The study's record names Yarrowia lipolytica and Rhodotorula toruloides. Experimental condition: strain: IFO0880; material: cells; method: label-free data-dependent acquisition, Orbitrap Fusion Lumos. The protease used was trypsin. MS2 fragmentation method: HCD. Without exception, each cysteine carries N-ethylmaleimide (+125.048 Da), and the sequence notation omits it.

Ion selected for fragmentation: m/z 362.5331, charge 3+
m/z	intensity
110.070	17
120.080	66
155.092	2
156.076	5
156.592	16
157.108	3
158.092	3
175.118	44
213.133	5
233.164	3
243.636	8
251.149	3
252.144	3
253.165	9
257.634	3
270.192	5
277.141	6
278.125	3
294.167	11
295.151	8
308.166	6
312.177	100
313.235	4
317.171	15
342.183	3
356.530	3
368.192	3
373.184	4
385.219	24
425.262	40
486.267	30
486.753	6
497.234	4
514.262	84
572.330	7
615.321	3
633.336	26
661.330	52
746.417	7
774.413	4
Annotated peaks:
175.118: y1
312.177: y2
156.592: y2^2
425.262: y3
213.133: y3^2
572.330: y4
486.753: y7^2
270.192: b2
385.219: b3
514.262: b4
257.634: b4^2
661.330: b5
774.413: b6
157.108: y1-H2O
158.092: y1-NH3
294.167: y2-H2O
295.151: y2-NH3
342.183: y5-H2O^2
253.165: b2-NH3
368.192: b3-NH3
497.234: b4-NH3
486.267: a4
633.336: a5
746.417: a6
356.530: parent-H2O^3
251.149: int. IH
110.070: imm H
120.080: imm F
Ranked matches:
  LRDEFIHR, probability 0.99
Chemical formula: C48H76N16O13 | Precursor mass error: -0.3 ppm | Stretches of unproven order: none